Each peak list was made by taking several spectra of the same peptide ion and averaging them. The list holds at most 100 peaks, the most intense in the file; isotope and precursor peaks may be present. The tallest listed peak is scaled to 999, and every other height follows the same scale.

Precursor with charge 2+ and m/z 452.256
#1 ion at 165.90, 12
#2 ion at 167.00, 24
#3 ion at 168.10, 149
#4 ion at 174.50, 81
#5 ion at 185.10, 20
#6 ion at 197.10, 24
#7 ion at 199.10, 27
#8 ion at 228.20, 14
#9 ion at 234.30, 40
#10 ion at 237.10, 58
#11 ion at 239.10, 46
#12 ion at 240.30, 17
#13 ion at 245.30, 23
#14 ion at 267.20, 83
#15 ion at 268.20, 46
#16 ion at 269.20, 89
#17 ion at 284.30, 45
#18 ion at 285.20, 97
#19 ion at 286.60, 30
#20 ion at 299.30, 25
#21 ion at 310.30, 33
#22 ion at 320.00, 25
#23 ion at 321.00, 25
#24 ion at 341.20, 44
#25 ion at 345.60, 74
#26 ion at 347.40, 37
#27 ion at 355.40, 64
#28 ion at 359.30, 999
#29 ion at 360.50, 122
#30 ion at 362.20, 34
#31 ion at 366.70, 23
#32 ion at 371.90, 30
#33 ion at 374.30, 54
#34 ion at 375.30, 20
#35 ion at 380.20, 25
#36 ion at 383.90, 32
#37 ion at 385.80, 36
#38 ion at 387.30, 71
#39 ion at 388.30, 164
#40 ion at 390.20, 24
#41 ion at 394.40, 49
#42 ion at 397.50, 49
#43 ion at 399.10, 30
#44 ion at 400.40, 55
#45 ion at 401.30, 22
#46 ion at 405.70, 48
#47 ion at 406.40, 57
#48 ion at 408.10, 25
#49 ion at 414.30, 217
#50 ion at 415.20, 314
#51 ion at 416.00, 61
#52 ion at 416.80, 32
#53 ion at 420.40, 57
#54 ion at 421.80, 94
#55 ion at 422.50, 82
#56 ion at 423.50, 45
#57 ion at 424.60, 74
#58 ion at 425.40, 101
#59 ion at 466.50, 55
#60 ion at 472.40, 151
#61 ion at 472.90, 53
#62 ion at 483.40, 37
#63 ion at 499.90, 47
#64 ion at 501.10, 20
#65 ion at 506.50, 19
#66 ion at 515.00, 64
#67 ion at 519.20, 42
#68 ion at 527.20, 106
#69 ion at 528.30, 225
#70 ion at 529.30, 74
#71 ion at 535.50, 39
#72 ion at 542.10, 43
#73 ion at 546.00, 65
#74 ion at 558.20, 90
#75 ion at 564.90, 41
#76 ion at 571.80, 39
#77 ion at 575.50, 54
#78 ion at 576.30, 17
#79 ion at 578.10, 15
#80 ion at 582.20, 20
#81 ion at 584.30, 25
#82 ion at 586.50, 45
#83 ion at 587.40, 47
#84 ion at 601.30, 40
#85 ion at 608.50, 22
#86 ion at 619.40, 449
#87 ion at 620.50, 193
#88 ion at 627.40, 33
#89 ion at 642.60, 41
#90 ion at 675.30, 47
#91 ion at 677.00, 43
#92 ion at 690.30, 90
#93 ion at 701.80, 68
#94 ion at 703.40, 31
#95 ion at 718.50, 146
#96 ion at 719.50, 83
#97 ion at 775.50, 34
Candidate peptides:
* QGVFLPSR, very high
Elemental formula: C41H66N12O11 | Calculated monoisotopic mass: 902.4974 Da | Matched intensity: 48% | Cleavages seen: 5 of 7 | Order taken from the database: P6-R8
Identified fragments:
359.30	y3
472.40	y4
619.40	y5
718.50	y6
775.50	y7
388.30	y7 2+
285.20	b3
168.10	b2-H2O
267.20	b3-H2O
414.30	b4-H2O
415.20	b4-NH3
528.30	b5-NH3
529.30	b5-NH3 iso1
620.50	y5 iso1
719.50	y6 iso1

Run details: The sample derives from Schizosaccharomyces pombe. Fragmentation was done with CID. The fragment scans are low resolution (about ±0.5 m/z).